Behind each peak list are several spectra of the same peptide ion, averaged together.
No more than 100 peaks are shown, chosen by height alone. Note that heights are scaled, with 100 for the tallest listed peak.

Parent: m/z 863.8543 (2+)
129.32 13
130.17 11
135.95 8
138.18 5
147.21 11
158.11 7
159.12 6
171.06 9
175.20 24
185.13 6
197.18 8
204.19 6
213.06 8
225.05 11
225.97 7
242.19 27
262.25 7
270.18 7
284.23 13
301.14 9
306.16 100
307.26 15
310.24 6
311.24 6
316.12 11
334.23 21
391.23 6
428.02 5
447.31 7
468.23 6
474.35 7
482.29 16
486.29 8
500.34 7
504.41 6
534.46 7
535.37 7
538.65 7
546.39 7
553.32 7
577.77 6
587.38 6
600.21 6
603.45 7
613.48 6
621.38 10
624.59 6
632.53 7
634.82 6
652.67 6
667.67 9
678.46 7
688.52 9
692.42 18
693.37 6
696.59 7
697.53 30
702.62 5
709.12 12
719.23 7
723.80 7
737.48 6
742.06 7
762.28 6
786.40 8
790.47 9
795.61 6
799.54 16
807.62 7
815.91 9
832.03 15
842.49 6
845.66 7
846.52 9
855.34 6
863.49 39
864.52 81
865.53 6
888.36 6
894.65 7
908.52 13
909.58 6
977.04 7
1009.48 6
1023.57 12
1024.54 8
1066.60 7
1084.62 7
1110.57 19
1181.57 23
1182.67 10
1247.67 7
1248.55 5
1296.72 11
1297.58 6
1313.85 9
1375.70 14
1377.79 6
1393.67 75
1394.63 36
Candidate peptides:
1) M(ox)WPDASDTDASSHYK (90%)
2) MW(ox)PDASDTDASSHYK (10%)
Modified residues: oxidation on M1 | Elemental formula: C73H103N19O28S | Monoisotopic mass: 1725.6941 Da | Share of listed intensity explained: 41% | Residues whose order the peaks leave open: M1-W2, T8-D9
Explained peaks for the first candidate:
* 147.21 = y1
* 310.24 = y2
* 447.31 = y3
* 534.46 = y4
* 621.38 = y5
* 692.42 = y6
* 908.52 = y8
* 1023.57 = y9
* 1110.57 = y10
* 1181.57 = y11
* 1296.72 = y12
* 1393.67 = y13
* 697.53 = y13^2
* 334.23 = b2
* 546.39 = b4
* 603.45 = y5-H2O
* 1375.70 = y13-H2O
* 688.52 = y13-H2O^2
* 316.12 = b2-H2O
* 306.16 = a2
* 790.47 = y7-NH3 or y14^2
* 693.37 = y6 13C
* 909.58 = y8 13C
* 1024.54 = y9 13C
* 1182.67 = y11 13C
* 1297.58 = y12 13C
* 1394.63 = y13 13C

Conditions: Taxon: Zea mays. Spectra were acquired by HCD fragmentation. Fragment m/z values are accurate only to about 0.5.